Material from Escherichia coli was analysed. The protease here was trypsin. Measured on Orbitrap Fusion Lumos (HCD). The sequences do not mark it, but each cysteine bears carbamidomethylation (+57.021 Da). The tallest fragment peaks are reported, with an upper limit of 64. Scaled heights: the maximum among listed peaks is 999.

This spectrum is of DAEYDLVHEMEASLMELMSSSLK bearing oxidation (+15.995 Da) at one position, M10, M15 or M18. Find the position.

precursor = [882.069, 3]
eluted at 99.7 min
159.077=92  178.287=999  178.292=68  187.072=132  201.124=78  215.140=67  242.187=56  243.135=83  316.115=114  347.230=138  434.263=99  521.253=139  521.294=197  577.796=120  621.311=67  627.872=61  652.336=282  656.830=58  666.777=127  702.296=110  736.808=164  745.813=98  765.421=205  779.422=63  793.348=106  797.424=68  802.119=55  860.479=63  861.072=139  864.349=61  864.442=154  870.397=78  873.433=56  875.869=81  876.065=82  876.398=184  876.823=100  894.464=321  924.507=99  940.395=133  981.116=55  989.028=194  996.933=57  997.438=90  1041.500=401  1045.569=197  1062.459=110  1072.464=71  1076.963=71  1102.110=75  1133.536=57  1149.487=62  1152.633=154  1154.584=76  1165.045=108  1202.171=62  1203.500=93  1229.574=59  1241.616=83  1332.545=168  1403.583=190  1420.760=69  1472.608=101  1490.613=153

y6 at 652.336, y7 at 765.421 and y8 at 894.464 can be explained by M15 but not by M18. There is a fit between y9 at 1041.500, b11 at 1332.545 and b12 at 1403.583 and M15, and none between y9 at 1041.500, b11 at 1332.545 and b12 at 1403.583 and M10. Site assignment: M15 (DAEYDLVHEMEASLM[+15.9949]ELMSSSLK).

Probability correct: 99%
Annotation: y3 (347.230), y4 (434.263), y5 (521.294), y6 (652.336), y7 (765.421), y8 (894.464), y9 (1041.500), y9++ (521.253), y10 (1154.584), y10++ (577.796), y11 (1241.616), y11++ (621.311), y12++ (656.830), y20++ (1165.045), y21++ (1229.574), b2 (187.072), b3 (316.115), b9 (1072.464), b10 (1203.500), b11 (1332.545), b11++ (666.777), b12 (1403.583), b12++ (702.296), b13 (1490.613), b13++ (745.813), b15++ (875.869), b16++ (940.395), b17++ (996.933), b18++ (1062.459), b20++ (1149.487), y2-H2O (242.187), b13-H2O (1472.608), b13-H2O++ (736.808), b14-H2O++ (793.348), a2 (159.077), parent-H2O+++ (876.065), parent-NH3+++ (876.398), int SL (201.124), int EL-CO (215.140), int EL (243.135), b17++ 13C (997.438)